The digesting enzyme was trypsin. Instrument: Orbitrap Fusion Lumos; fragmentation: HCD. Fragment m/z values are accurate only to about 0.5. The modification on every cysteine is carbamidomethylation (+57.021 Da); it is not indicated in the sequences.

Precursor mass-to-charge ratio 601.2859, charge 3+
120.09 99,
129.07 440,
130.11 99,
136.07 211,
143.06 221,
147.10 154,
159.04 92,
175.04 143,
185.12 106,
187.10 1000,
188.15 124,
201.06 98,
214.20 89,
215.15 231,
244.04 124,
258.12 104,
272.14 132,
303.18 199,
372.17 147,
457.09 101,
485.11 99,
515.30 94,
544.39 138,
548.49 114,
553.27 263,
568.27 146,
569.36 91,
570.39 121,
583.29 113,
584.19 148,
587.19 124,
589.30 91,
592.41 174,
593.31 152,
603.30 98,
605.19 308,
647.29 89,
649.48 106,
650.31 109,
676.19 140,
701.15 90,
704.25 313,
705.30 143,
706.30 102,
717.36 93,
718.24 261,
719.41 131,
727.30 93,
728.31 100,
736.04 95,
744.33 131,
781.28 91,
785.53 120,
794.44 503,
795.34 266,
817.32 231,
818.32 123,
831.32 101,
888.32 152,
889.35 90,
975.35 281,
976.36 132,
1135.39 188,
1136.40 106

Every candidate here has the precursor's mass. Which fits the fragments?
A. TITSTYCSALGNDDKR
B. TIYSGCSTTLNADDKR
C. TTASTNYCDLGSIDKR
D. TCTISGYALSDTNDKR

A, that is, TITSTYCSALGNDDKR.

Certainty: very high, 99%
Ions assigned: [(136.07, "Y immonium"), (175.04, "y1"), (187.10, "a2"), (215.15, "b2"), (303.18, "y2"), (568.27, "y10++"), (647.29, "y5"), (704.25, "y6"), (705.30, "y6 isotope"), (794.44, "y14++"), (817.32, "y7"), (818.32, "y7 isotope"), (888.32, "y8"), (889.35, "y8 isotope"), (975.35, "y9"), (976.36, "y9 isotope"), (1135.39, "y10"), (1136.40, "y10 isotope")]